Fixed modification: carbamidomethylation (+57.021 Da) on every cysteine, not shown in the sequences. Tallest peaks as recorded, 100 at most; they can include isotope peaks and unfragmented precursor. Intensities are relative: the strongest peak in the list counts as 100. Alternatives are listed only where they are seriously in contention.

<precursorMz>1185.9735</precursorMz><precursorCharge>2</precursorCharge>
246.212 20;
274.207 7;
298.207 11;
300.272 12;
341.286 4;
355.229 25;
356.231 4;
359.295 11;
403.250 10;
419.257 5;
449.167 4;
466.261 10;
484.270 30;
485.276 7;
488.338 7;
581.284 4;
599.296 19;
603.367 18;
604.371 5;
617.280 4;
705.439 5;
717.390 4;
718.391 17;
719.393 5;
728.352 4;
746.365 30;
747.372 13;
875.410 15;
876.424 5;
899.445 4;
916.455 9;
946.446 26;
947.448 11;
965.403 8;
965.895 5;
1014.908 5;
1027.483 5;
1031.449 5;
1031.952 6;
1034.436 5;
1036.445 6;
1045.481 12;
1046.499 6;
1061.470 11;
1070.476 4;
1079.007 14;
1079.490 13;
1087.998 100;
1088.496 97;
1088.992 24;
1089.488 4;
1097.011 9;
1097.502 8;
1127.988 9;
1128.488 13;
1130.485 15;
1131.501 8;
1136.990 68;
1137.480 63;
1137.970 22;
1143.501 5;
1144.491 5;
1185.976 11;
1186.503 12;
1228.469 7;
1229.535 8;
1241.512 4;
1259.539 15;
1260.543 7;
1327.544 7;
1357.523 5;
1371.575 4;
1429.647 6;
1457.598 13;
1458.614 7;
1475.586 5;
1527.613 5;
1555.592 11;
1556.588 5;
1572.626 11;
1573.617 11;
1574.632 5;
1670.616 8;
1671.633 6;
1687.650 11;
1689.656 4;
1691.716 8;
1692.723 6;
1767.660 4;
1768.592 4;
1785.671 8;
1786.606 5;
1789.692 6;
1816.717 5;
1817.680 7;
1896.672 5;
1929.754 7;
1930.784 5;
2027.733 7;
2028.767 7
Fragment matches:
m/z 1136.990: prec-H3PO4++
m/z 484.270: y4
m/z 746.365: y6
m/z 946.446: y8
m/z 355.229: y3
m/z 246.212: b2
m/z 599.296: y5
m/z 603.367: b5
m/z 718.391: b6
m/z 1259.539: y11-H3PO4
m/z 875.410: y7
m/z 1130.485: y10-H3PO4
m/z 747.372: y6 iso1
m/z 359.295: b3
m/z 947.448: y8 iso1
m/z 298.207: y2
m/z 1061.470: y9
m/z 1185.976: prec++
m/z 1555.592: y13-H3PO4
m/z 466.261: y4-H2O
m/z 916.455: b8-H3PO4
m/z 1670.616: y14-H3PO4
m/z 485.276: y4 iso1
m/z 1260.543: y11-H3PO4 iso1
m/z 1228.469: y10
m/z 488.338: b4
m/z 1789.692: b15-H3PO4
m/z 1671.633: y14-H3PO4 iso1
m/z 604.371: b5 iso1
m/z 1556.588: y13-H3PO4 iso1
m/z 719.393: b6 iso1
m/z 1527.613: b13-H3PO4
m/z 1357.523: y11
m/z 1768.592: y14
m/z 356.231: y3 iso1
m/z 581.284: y5-H2O
m/z 341.286: b3-H2O
m/z 728.352: y6-H2O
m/z 449.167: int FDEG
Candidates, best first:
- LK[Label:2H(4)]LEDDS[Phospho]EES[Phospho]DAEFDEGFK[Label:2H(4)] [secure]
Modifications: a SILAC label on K2, phosphorylation on S7, phosphorylation on S10 and a SILAC label on K19
Precursor mass error: +0.3 ppm
Explained intensity: 41%
From protein: DNA excision repair protein ERCC-6 (ERCC6, Q03468)
Position in protein: 480-498
Neutral mass: 2369.932 Da

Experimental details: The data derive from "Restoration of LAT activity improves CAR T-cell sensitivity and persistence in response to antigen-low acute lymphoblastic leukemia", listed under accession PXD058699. Origin (species): Homo sapiens. The sample: strain: Jurkat (CD22BBz CAR clone) co-incubated with NALM6; material: cells; time: 15 min co-incubation; extract: phosphopeptides (TiO2 and Fe-NTA enrichment); fraction: high pH fraction 5. Digest: trypsin. Precursors were fragmented using HCD; instrument: Q Exactive HF-X.